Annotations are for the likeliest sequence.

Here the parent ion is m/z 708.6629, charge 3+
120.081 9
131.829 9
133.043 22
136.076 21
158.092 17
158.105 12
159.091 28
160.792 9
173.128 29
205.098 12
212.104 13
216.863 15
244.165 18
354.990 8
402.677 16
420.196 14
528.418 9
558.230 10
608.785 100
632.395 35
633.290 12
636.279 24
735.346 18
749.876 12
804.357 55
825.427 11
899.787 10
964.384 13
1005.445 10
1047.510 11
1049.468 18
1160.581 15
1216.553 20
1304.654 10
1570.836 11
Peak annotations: 120.081 is imm(F), 133.043 is imm(C(cam)), 205.098 is b2, 402.677 is y7++, 558.230 is internal-PDC[+57.0215]GK, 804.357 is y7, 964.384 is y8, 1047.510 is b9, 1160.581 is b10
Best candidate: GFLTERDDILC[+57.0215]PDC[+57.0215]GKDI
Conf.: tentative, 60%

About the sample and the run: Species sampled: Homo sapiens. Proteolytic enzyme: trypsin. Mass spectrometer used: Q Exactive. Note that fragments of known charge are reported as if singly charged.